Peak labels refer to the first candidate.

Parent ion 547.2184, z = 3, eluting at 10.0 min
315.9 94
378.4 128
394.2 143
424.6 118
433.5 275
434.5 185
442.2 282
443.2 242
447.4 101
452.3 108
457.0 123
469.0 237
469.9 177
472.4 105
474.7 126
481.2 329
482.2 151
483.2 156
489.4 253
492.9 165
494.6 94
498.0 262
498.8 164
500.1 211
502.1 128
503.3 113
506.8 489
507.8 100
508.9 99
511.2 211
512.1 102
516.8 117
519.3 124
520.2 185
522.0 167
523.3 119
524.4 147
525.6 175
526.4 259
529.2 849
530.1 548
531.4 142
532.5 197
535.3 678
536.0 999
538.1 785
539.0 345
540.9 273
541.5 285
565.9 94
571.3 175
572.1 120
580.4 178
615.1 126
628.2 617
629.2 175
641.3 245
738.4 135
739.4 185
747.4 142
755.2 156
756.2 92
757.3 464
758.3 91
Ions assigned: 378.4 -> b(6)++, 394.2 -> y(3), 442.2 -> b(7)++, 481.2 -> y(4), 506.8 -> b(8)++, 580.4 -> b(9)++, 628.2 -> y(5), 641.3 -> b(5), 755.2 -> b(6), 756.2 -> b(6) M+1, 757.3 -> y(6), 758.3 -> y(6) M+1
Candidates: {"ERD(-h2o)EENQEM(ox)SSC(cam)K": 0.40, "ERDEE(-h2o)NQEM(ox)SSC(cam)K": 0.20, "E(-h2o)RDEENQEM(ox)SSC(cam)K": 0.15, "ERDE(-h2o)ENQEM(ox)SSC(cam)K": 0.15}
Measured neutral mass: 1638.633 Da

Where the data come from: Conditions of this sample: run type: standard; material: synthetic tryptic peptide pool. Instrument and fragmentation method: Orbitrap Fusion ETD, CID. Fragment tolerance: 0.5 m/z. Material: synthetic peptides.